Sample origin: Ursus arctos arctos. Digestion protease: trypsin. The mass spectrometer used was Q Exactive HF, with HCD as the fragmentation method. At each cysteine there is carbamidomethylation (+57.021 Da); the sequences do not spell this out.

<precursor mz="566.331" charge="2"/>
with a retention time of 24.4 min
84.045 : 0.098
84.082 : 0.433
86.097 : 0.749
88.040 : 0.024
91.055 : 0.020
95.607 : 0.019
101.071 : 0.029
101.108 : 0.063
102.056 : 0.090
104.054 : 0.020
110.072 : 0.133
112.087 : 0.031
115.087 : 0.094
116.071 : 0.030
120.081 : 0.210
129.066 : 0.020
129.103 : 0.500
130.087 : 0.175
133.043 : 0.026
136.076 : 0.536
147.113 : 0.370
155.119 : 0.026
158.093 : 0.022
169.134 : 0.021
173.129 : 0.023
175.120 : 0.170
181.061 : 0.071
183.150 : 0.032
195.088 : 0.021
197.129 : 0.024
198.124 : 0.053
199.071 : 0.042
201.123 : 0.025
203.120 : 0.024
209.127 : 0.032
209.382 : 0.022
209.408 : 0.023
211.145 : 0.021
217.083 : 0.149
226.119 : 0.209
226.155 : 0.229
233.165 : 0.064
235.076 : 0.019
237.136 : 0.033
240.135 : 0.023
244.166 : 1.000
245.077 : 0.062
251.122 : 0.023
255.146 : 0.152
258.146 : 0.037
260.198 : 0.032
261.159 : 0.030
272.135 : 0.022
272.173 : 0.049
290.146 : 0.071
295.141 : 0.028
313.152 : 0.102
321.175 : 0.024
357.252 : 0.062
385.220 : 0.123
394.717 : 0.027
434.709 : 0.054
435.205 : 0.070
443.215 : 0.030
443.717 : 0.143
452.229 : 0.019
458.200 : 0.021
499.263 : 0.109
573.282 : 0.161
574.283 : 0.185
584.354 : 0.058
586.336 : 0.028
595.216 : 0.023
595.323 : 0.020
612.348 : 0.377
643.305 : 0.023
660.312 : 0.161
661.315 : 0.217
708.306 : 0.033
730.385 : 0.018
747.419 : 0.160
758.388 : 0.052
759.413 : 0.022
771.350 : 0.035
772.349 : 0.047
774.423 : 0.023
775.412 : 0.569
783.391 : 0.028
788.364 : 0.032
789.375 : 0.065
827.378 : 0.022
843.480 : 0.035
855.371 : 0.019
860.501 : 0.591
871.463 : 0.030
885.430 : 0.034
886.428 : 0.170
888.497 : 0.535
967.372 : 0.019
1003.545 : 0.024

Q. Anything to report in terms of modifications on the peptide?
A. No modifications to list.

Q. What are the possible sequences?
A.
1) RIDNLYLPK (prob. 0.99)

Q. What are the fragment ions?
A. 84.08 is immonium K-NH3, 86.10 is immonium L/I, 88.04 is immonium D, 101.11 is immonium K, 112.09 is immonium R-NH3, 129.10 is y1-H2O, 130.09 is y1-NH3, 136.08 is immonium Y, 147.11 is y1, 183.15 is internal-LP-CO, 211.15 is internal-LP, 226.16 is y2-H2O, 244.17 is y2, 357.25 is y3, 385.22 is b3, 499.26 is b4, 584.35 is a5, 595.32 is b5-NH3, 612.35 is b5, 747.42 is a6, 758.39 is b6-NH3, 775.41 is b6, 860.50 is a7, 871.46 is b7-NH3, 888.50 is b7